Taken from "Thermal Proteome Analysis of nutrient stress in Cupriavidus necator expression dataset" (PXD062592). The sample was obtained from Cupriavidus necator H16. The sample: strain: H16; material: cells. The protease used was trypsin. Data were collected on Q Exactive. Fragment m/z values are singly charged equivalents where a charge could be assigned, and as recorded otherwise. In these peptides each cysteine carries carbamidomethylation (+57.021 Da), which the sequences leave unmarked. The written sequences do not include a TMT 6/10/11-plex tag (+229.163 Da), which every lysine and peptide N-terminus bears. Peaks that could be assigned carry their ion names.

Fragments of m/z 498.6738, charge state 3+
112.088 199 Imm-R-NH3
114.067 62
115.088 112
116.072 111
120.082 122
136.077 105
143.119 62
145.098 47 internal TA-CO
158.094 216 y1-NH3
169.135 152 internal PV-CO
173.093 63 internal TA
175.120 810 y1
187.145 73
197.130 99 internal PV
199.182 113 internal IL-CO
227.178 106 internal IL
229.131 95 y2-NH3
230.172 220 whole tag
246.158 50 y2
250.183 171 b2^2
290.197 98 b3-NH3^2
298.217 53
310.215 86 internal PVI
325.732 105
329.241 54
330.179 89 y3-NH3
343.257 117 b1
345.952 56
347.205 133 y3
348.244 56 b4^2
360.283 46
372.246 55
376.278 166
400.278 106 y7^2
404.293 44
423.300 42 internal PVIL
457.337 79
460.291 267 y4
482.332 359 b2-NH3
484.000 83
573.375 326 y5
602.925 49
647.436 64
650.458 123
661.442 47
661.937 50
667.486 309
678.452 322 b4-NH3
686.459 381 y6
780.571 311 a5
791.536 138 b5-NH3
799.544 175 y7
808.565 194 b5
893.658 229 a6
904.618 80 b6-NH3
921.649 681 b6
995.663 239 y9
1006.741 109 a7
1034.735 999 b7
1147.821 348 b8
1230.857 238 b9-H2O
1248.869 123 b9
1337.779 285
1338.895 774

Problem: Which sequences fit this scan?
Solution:
#1 LRPVILLLTAR | 0.99

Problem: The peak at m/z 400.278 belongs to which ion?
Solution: You are looking at y7^2 at m/z 400.278, which corresponds to the last 7 residues (ILLLTAR), charge 2+.

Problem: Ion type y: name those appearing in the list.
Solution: y1, y2, y3, y4, y5, y6, y7 and y9.